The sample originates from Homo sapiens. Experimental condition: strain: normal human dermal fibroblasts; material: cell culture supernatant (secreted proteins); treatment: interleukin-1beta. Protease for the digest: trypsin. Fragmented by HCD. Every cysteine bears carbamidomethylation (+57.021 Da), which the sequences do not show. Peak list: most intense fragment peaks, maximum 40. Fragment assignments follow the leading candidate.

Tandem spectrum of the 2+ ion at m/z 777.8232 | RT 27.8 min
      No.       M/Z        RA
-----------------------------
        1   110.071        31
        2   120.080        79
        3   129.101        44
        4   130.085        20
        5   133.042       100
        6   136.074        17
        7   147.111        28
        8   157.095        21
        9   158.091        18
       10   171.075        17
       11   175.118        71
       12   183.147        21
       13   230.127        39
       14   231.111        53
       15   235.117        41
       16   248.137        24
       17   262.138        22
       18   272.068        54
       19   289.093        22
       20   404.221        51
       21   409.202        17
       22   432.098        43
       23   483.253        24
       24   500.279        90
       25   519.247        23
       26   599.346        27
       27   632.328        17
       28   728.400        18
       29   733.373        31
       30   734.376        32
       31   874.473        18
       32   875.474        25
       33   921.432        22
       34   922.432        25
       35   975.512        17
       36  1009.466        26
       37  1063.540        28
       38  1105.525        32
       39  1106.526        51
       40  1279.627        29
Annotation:
y1: 175.118
y4: 404.221
y5: 519.247
y6: 632.328
y7: 733.373
y9: 921.432
y11: 1105.525
b2: 289.093
y1-17: 158.091
b2-17: 272.068
b3-17: 432.098
a1: 133.042
y7+i: 734.376
y9+i: 922.432
y11+i: 1106.526
Top hit: CQCPSGMTLDATGR selected as M+1, 85%
Elemental formula: C59H100N20O23S3
Monoisotopic mass: 1552.6432 Da
Matched intensity: 43%
Bonds covered: 8 of 13
Protein match: Fibrillin-1 (FBN1, P35555)
Taxon: Homo sapiens
Precursor neutral mass: 1553.632 Da (M+1 peak)
Residues whose order the peaks leave open: C1-Q2, P4-S5, G6-M7, A11-G13